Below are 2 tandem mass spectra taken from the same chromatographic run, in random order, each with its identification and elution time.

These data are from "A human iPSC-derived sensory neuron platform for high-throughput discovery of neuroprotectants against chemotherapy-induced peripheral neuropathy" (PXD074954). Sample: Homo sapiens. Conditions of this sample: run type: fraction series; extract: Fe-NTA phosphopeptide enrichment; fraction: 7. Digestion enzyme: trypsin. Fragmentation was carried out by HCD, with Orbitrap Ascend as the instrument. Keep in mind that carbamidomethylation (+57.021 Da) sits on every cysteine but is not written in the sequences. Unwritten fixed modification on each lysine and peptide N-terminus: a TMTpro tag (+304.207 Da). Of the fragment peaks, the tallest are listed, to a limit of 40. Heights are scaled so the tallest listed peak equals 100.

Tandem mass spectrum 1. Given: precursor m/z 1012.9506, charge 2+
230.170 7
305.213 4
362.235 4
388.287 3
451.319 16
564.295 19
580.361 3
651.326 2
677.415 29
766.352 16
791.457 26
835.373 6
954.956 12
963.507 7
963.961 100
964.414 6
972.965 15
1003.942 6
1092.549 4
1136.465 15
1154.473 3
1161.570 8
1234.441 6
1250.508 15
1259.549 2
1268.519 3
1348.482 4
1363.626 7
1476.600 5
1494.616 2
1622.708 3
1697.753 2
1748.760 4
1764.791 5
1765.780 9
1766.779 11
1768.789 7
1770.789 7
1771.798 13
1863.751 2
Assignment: GSDSDS(ph)EGDNPEK
How sure: high
Marked peaks:
- y1, 451.319
- y2, 580.361
- y3, 677.415
- y4, 791.457
- y6, 963.507
- y7, 1092.549
- y8, 1259.549
- b1, 362.235
- b3, 564.295
- b4, 651.326
- b5, 766.352
- b9, 1234.441
- b10, 1348.482
- y8-98, 1161.570
- y10-98, 1363.626
- b6-98, 835.373
- b7-98, 964.414
- b9-98, 1136.465
- b10-98, 1250.508
- b12-98, 1476.600
- p-98^2+, 963.961
- p-18^2+, 1003.942
- intact tag, 305.213
Retention time: 29.4 min

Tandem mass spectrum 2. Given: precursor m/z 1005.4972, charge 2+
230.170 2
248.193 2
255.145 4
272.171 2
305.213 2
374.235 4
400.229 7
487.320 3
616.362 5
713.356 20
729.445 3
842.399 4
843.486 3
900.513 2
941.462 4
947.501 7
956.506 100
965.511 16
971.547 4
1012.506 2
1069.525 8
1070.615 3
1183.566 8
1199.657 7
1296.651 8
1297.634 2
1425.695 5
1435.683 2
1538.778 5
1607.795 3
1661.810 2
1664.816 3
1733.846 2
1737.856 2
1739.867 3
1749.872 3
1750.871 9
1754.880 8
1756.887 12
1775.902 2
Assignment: S(ph)LELNGAVEPSEGAPR
How sure: high
Marked peaks:
- y2, 272.171
- y4, 400.229
- y7, 713.356
- y8, 842.399
- y10, 1012.506
- y12, 1183.566
- y13, 1296.651
- y14, 1425.695
- y15, 1538.778
- b5, 941.462
- b7, 1069.525
- b9, 1297.634
- y2-17, 255.145
- b2-98, 487.320
- b3-98, 616.362
- b4-98, 729.445
- b5-98, 843.486
- b6-98, 900.513
- b7-98, 971.547
- b8-98, 1070.615
- b9-98, 1199.657
- p-98^2+, 956.506
- intact tag, 305.213
Retention time: 45.9 min